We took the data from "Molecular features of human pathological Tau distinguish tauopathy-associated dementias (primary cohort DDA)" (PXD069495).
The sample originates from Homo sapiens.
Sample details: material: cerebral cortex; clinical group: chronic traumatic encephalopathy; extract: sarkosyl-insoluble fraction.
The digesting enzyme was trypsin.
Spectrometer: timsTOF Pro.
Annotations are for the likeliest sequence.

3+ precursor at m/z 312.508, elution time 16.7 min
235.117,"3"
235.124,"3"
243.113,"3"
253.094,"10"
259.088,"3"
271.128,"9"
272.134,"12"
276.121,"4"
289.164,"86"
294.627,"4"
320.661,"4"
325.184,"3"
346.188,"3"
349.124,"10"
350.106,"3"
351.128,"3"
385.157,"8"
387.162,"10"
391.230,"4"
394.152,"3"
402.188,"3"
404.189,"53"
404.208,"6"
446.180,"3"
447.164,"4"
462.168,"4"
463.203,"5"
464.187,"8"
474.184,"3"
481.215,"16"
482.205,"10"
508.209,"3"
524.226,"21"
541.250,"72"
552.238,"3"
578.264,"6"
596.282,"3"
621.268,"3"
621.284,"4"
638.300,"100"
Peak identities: y2 = 289.164, y3 = 404.189, y4 = 541.250, y4^2+ = 271.128, y5 = 638.300, y2-17 = 272.134, y3-17 = 387.162, y4-17 = 524.226, y5-17 = 621.268, internal-HD = 253.094, internal-PHDN = 464.187
Candidate peptides: {"IALPHDNR": 0.98}
Calculated monoisotopic mass: 934.4985 Da
Intensity explained: 74%
Protein's organism: Homo sapiens